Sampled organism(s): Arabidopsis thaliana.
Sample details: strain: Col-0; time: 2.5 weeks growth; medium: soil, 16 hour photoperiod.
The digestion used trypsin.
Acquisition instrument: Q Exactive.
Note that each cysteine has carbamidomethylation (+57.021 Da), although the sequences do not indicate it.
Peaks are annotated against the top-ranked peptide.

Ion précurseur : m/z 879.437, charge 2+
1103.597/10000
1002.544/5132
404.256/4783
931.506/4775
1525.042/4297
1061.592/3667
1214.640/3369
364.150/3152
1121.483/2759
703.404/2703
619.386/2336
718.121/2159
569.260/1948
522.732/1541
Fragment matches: 364.150: b3+; 404.256: y4+; 703.404: y7+; 931.506: y9+; 1002.544: y10+; 1103.597: y11+; 1214.640: y12-NH3+
Likeliest peptide: DTFYQTALDDAISLGK 90%
PTMs: none
Chemical formula: C78H120N18O28
Monoisotopic mass: 1756.8519 Da
Matched intensity: 64%
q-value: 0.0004
Observed mass: 1756.859 Da